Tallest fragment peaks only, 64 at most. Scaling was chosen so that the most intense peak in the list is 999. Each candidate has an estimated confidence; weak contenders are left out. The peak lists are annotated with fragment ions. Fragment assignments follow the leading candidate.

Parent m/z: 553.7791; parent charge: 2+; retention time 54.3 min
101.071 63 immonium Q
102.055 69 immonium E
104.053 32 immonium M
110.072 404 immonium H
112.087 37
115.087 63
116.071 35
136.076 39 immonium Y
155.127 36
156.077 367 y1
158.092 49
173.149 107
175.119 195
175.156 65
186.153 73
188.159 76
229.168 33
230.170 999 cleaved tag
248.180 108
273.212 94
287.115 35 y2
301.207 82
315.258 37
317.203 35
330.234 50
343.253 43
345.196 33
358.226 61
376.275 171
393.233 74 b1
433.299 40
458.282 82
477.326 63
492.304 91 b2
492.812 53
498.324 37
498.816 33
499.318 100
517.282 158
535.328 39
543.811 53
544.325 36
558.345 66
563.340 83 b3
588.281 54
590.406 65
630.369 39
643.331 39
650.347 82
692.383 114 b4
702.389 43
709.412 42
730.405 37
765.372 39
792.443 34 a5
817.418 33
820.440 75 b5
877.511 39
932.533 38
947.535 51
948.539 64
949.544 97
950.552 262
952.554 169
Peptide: (+229.16)-YVAEQMH
Confidence: 0.98
Next best: n/a
Calculated monoisotopic mass: 1105.5429 Da
Precursor error: +0.7 ppm
Bonds covered: 6 of 6
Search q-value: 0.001
Organism: Equus caballus
Neutral mass: 1105.544 Da
Residues whose order the peaks leave open: none

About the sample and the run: The sample was sourced from Equus caballus. Recorded for this sample: material: saliva; mixed conditions: acute abdominal disease and healthy horses with pooled internal standard. enzyme=trypsin. The spectra were recorded on Q Exactive Plus.